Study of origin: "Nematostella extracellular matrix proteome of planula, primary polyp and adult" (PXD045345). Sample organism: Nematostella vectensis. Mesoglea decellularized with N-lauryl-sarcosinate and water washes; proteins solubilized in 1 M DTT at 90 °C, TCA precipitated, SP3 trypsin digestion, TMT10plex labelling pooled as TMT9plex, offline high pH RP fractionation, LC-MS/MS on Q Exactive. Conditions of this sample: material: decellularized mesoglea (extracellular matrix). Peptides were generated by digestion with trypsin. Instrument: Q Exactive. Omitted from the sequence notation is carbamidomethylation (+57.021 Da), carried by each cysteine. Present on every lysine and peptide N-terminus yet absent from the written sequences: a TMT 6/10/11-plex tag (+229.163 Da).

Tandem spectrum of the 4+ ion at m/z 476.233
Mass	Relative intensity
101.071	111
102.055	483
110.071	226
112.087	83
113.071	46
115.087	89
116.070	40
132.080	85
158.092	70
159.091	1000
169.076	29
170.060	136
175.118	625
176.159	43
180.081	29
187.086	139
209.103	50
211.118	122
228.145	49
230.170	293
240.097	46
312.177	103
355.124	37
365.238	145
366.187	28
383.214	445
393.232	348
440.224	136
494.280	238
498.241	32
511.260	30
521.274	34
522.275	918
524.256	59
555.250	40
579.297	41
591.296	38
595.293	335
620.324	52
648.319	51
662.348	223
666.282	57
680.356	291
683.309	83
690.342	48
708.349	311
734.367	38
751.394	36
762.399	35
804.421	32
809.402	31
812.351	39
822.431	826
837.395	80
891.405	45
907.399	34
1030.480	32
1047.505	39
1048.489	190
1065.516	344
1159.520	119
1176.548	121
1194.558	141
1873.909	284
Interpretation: YEWEQDARPDAHR (99%)
Modifications: only the fixed ones
Theoretical neutral mass: 1900.9019 Da
Matched intensity: 80%
Cleavages seen: 11 of 12
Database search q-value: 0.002
Taxon: Nematostella vectensis
Order not fixed by the main ion series: Q5-D6
Matched peaks: 101.071: immonium Q, 102.055: immonium E, 110.071: immonium H, 112.087: immonium R-NH3, 158.092: y1-NH3, 159.091: immonium W, 175.118: y1, 209.103: int AH, 228.145: int AR, 230.170: tag ion, 312.177: y2, 365.238: a1, 366.187: y3-NH3, 383.214: y3, 393.232: b1, 440.224: int DARP, 494.280: a2, 498.241: y4, 522.275: b2, 524.256: y9-H2O^2, 595.293: y5, 680.356: a3, 690.342: b3-H2O, 708.349: b3, 734.367: y6-NH3, 751.394: y6, 804.421: y7-H2O, 809.402: a4, 822.431: y7, 837.395: b4, 1047.505: y9-H2O, 1048.489: y9-NH3, 1065.516: y9, 1176.548: y10-H2O, 1194.558: y10